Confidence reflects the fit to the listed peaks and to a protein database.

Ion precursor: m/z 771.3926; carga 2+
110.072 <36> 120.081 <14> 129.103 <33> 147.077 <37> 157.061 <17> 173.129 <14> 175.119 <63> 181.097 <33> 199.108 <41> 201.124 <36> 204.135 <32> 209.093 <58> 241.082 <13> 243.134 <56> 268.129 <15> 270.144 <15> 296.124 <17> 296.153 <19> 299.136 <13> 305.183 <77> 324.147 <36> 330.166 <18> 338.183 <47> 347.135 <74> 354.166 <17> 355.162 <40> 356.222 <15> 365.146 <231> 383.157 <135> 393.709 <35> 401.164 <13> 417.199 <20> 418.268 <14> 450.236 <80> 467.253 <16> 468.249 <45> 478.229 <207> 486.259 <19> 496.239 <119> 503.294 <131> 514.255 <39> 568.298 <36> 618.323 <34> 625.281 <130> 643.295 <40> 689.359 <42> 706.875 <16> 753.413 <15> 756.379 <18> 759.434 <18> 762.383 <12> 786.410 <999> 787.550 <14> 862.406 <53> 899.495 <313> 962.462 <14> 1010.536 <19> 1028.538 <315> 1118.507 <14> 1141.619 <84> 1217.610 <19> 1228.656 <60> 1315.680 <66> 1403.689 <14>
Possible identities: {"EPSSLELPADTVQR": "99%"}
Molecular formula: C65H108N18O25
Error: -1.7 ppm
Explained intensity: 68%
Backbone bonds with an ion: 11 of 13
Protein match: Kynureninase (KYNU, Q16719)
Position in protein: 2-15
Species: Homo sapiens
Observed mass: 1540.771 Da
Residues whose order the peaks leave open: T11-Q13
Matched peaks: 173.129 = int(SL-28) | 175.119 = y1 | 199.108 = a2 | 201.124 = int(SL) | 209.093 = b2-18 | 243.134 = int(LE) | 296.124 = b3-18 | 330.166 = int(SLE) | 383.157 = b4-18 | 393.709 = y7^2+ | 401.164 = b4 | 417.199 = int(SSLE) | 486.259 = a5 | 496.239 = b5-18 | 503.294 = y4 | 514.255 = b5 | 618.323 = y5 | 625.281 = b6-18 | 643.295 = b6 | 689.359 = y6 | 706.875 = y13^2+ | 756.379 = b7 | 762.383 = precursor-18^2+ | 786.410 = y7 | 899.495 = y8 | 1010.536 = y9-18 | 1028.538 = y9 | 1141.619 = y10 | 1228.656 = y11 | 1315.680 = y12

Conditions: The biological source of the sample is Homo sapiens. For these spectra the fragmentation method was HCD.